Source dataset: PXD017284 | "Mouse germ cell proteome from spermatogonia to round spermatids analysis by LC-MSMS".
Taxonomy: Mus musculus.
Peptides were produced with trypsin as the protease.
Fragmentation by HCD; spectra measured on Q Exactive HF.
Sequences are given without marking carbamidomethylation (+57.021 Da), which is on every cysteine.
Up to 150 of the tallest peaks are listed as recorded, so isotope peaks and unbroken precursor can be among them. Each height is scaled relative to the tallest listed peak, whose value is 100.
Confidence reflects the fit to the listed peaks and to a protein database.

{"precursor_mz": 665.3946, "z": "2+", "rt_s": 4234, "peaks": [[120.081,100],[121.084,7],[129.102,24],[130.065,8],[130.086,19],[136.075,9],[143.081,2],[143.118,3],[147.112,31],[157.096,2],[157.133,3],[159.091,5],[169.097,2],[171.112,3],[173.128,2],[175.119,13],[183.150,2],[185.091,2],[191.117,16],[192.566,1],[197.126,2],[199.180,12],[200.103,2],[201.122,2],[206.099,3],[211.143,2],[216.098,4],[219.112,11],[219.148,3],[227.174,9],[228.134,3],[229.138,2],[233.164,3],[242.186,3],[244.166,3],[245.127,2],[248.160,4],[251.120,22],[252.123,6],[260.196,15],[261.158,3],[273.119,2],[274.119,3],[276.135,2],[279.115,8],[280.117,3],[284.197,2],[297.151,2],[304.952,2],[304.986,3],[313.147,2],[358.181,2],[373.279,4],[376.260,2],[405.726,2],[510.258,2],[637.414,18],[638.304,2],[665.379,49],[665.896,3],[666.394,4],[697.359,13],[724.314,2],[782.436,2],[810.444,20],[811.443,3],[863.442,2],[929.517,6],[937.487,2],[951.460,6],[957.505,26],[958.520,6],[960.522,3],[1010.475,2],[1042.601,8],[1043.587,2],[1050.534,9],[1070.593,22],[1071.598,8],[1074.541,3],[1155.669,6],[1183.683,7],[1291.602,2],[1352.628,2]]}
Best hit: NSRPEIIFLLK (firm, 99%)
Mods: none
Share of listed intensity explained: 54%
Source protein: Sister chromatid cohesion protein DCC1 (DSCC1, Q14AI0)
Precursor neutral mass: 1328.775 Da
Fragment assignments: immonium F at 120.081; immonium F M+1 at 121.084; y1-H2O at 129.102; y1-NH3 at 130.086; y1 at 147.112; internal-II-CO at 199.180; internal-II at 227.174; internal-IF-CO at 233.164; y2-H2O at 242.186; y2 at 260.196; internal-IF at 261.158; b3 at 358.181; y3 at 373.279; b7++ at 405.726; b6 at 697.359; b7 at 810.444; b7 M+1 at 811.443; a8 at 929.517; b8 at 957.505; a9 at 1042.601; b9 at 1070.593; b9 M+1 at 1071.598; b10 at 1183.683